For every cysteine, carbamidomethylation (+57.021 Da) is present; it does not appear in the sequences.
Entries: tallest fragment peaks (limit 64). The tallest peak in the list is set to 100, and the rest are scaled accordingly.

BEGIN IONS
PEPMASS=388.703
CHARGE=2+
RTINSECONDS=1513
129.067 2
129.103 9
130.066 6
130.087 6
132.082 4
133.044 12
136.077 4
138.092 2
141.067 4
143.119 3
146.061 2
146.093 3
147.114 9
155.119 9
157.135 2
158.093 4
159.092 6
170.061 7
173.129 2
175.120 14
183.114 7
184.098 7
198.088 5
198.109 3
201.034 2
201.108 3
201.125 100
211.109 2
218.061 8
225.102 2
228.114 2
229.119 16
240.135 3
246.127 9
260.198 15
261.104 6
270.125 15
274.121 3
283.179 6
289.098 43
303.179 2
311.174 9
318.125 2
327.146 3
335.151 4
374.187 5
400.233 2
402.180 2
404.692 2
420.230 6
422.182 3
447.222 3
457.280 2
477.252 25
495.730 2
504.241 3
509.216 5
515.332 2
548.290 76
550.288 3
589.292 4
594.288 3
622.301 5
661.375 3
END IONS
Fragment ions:
147.11  y1 +K
260.20  y2 +I
420.23  y3 +C
477.25  y4 +G
548.29  y5 +A
661.38  y6 +L
229.12  b2 +DL
129.10  y1-18
130.09  y1-17
211.11  b2-18
201.13  a2
129.07  internal AG
218.06  internal GC
246.13  internal CI-28
274.12  internal CI
289.10  internal AGC
402.18  internal LAGC
133.04  C(cam) immonium
Peptide matches: {"DLAGCIK": "99%"}
Explained intensity: 64%
Bond coverage: 6 of 6
From protein: Aldehyde dehydrogenase 1A1 (ALDH1A1, P00352)
Protein positions: 122-128
Precursor neutral mass: 775.391 Da
Specificity: one end was not made by the enzyme

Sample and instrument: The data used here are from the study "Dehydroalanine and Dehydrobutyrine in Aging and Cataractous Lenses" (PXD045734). The sample comes from Homo sapiens. Sample conditions: material: lens fiber cells; extract: urea-insoluble fraction. Peptides were produced with trypsin as the protease. Mass spectrometer: Q Exactive. Fragmentation method: HCD.